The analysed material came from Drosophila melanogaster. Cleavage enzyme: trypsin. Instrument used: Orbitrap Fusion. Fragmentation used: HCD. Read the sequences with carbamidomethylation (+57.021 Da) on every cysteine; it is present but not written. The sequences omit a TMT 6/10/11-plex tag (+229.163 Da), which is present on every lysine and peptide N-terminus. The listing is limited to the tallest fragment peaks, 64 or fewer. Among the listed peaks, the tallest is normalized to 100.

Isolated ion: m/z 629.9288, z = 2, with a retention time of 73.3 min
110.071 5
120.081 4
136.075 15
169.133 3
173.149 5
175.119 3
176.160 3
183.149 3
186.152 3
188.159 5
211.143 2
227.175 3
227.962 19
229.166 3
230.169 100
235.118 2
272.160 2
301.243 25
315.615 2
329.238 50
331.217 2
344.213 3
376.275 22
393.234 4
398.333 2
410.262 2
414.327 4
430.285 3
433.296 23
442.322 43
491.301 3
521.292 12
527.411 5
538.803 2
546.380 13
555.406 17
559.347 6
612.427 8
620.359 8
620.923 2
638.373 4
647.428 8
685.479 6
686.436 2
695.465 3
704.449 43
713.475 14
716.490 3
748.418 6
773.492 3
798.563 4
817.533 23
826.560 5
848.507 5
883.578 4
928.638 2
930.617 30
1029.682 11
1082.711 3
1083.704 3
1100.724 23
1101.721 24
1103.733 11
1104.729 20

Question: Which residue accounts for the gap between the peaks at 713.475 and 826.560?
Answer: Difference 113.085, in line with leucine or isoleucine (L/I) (residue mass 113.084).

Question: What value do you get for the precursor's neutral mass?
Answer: By the relation M = (m/z − 1.00728) × 2, M is 1257.843 Da.

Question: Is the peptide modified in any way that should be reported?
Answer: No, none to report.

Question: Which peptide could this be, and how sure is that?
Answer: VLLGTLGK, probability 99%

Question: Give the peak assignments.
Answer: int LL at 227.175; tag ion at 230.169; int LGT at 272.160; a1 at 301.243; b1 at 329.238; y5-NH3++ at 344.213; y1 at 376.275; a2 at 414.327; y2 at 433.296; b2 at 442.322; a3 at 527.411; y3 at 546.380; b3 at 555.406; b4 at 612.427; p-H2O++ at 620.923; y4 at 647.428; a5 at 685.479; y5-H2O at 686.436; b5-H2O at 695.465; y5 at 704.449; b5 at 713.475; a6 at 798.563; y6 at 817.533; b6 at 826.560; b7 at 883.578; y7 at 930.617

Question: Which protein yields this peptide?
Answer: Carnosine dipeptidase 2, isoform A (Cndp2, Q8MT58), residues 84 to 91.

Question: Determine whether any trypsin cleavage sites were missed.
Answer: There are none.

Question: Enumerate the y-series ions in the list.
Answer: y1, y2, y3, y4, y5, y6 and y7.

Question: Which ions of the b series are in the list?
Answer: b1, b2, b3, b4, b5, b6 and b7.